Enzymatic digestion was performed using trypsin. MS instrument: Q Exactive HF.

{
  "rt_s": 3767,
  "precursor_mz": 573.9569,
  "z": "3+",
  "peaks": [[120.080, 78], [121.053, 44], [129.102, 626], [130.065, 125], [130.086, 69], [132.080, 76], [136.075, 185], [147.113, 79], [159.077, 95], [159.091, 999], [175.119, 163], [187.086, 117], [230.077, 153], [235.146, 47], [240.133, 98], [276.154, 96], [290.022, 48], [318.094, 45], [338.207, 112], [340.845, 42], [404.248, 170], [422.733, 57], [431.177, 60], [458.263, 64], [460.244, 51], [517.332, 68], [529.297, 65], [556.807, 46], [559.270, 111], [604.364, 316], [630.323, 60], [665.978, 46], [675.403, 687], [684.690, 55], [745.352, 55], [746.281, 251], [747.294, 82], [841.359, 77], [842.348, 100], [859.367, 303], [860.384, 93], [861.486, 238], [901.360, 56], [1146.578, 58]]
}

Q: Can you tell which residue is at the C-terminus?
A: K, lysine.

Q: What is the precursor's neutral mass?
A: M = (m/z − 1.00728) × 3 = 1718.849 Da.

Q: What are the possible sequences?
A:
- DNAKDSDLWASIKEK, firm, 99%

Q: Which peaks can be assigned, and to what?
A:
ion	m/z
Imm-W	159.091
y6	675.403
y1-H2O	129.102
y5	604.364
b8	859.367
b7	746.281
y7	861.486
y3	404.248
b2	230.077
y6^2	338.207
b8-NH3	842.348
y2	276.154
AS internal	159.077
y1	147.113
b8-H2O	841.359
y1-NH3	130.086
y4	517.332
SIKE internal	458.263
DSDL internal	431.177
y7-NH3^2	422.733
DSD internal	318.094

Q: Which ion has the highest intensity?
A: Identity of m/z 159.091: Imm-W - the immonium ion of tryptophan.

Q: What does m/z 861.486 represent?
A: Assignment for m/z 861.486: y7, i.e. the last 7 residues (WASIKEK), charge 1+.